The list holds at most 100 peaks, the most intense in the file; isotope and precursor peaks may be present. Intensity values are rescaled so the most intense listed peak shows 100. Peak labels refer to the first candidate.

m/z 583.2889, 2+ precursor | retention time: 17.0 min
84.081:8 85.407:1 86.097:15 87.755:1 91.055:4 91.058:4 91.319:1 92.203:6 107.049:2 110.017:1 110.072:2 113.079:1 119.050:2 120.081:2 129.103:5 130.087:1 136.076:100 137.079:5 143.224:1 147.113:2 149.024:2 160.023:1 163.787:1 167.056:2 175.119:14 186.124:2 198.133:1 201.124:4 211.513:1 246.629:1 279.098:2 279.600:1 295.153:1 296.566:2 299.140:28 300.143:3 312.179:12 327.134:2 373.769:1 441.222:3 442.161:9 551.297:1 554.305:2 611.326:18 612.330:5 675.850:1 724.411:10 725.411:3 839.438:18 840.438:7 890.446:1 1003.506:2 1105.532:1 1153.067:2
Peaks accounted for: y1 (175.119) | y2 (312.179) | y3 (441.222) | y4 (554.305) | y5 (611.326) | y6 (724.411) | y7 (839.438) | b2 (327.134) | b3 (442.161) | y2-NH3 (295.153) | a2 (299.140) | YD internal (279.098) | imm L/I (86.097) | imm H (110.072) | imm Y (136.076) | imm Y iso1 (137.079) | a2 iso1 (300.143) | y5 iso1 (612.330) | y6 iso1 (725.411) | y7 iso1 (840.438)
Call: YYDLGIEHR - very high
Bond coverage: 7 of 8
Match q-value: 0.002
Protein match: Isocitrate dehydrogenase [NADP] (MYP_109, A0A098L9R5)
Residues: 41-49
Taxon: Sporocytophaga myxococcoides
Order taken from the database: none

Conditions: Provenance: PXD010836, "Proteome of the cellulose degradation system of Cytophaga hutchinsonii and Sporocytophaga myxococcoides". The study covers Cytophaga hutchinsonii and Sporocytophaga myxococcoides. Peptides were produced with trypsin as the protease. Tandem mass spectra were obtained on Q Exactive by means of HCD fragmentation.